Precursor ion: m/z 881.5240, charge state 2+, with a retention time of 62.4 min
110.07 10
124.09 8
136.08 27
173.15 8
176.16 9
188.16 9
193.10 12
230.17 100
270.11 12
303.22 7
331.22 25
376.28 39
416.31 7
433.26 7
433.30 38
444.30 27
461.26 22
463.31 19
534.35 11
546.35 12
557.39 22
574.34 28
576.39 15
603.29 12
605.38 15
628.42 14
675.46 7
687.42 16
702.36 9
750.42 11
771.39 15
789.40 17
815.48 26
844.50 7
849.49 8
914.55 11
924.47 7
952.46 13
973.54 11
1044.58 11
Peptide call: [+229.1629]-TLLASEEAIAASK[+229.1629]
How sure: 0.99
Competing matches: none
Precursor error: +2.5 ppm; Matched intensity: 46%; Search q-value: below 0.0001; Source protein: Myomesin-1 (Myom1, Q62234); Protein's organism: Mus musculus; Residues whose order the peaks leave open: S5-E6
Labelled peaks: [(230.17, "tag ion"), (303.22, "a1"), (331.22, "b1"), (376.28, "y1"), (416.31, "a2"), (444.30, "b2"), (463.31, "y2"), (534.35, "y3"), (557.39, "b3"), (605.38, "y4"), (628.42, "b4"), (844.50, "b6"), (973.54, "b7"), (1044.58, "b8")]

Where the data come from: Sample origin: Mus musculus. Recorded for this sample: material: skeletal muscle. Proteins were digested with trypsin. MS used: Q Exactive HF.